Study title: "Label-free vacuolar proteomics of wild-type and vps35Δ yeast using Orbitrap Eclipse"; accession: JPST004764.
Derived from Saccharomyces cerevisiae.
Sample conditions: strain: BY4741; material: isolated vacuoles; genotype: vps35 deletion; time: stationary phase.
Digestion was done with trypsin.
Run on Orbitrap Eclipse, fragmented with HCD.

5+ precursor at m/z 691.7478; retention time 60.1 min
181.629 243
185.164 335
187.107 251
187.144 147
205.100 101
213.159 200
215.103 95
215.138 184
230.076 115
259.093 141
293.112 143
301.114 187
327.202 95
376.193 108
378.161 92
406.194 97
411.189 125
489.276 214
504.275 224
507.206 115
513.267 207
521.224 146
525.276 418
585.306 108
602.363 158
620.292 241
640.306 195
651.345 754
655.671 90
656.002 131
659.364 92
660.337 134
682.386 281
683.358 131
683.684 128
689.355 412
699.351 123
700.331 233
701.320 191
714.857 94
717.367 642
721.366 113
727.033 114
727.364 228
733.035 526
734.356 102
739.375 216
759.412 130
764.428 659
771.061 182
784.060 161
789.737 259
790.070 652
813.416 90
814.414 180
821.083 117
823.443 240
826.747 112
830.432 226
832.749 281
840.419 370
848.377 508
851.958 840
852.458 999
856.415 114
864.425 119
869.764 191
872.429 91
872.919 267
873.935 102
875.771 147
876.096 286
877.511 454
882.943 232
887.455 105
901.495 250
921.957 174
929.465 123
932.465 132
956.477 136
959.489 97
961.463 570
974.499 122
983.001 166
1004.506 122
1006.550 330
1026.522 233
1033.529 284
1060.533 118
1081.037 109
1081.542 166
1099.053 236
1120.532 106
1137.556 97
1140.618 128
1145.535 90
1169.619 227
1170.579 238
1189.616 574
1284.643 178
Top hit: VINDAFGIEEGLMTTVHSLTATQK(+58.01)TVDGPSHK
Reliability: more likely than not
Observed mass: 3453.703 Da
Ions assigned: 185.16 = a2 | 213.16 = b2 | 301.11 = int NDA | 327.20 = b3 | 513.27 = b5 | 525.28 = y5 | 640.31 = y6 | 655.67 = y18(3+) | 656.00 = y18(3+) iso1 | 660.34 = b6 | 689.36 = y19(3+) | 699.35 = b7-18 | 700.33 = b7-17 | 717.37 = b7 | 721.37 = y7-18 | 733.04 = y20(3+) | 739.38 = y7 | 789.74 = y22(3+) | 790.07 = y22(3+) iso1 | 813.42 = b8-17 | 814.41 = y15(2+) | 830.43 = b8 | 832.75 = y23(3+) | 840.42 = y8 | 872.43 = b24(3+) | 873.94 = y16-18(2+) | 875.77 = y24(3+) | 882.94 = y16(2+) | 932.47 = y17(2+) | 959.49 = b9 | 974.50 = y18-17(2+) | 983.00 = y18(2+) | 1026.52 = y9 | 1033.53 = y19(2+) | 1081.54 = y30(3+) | 1099.05 = y20(2+) | 1137.56 = y10-17 | 1145.54 = b11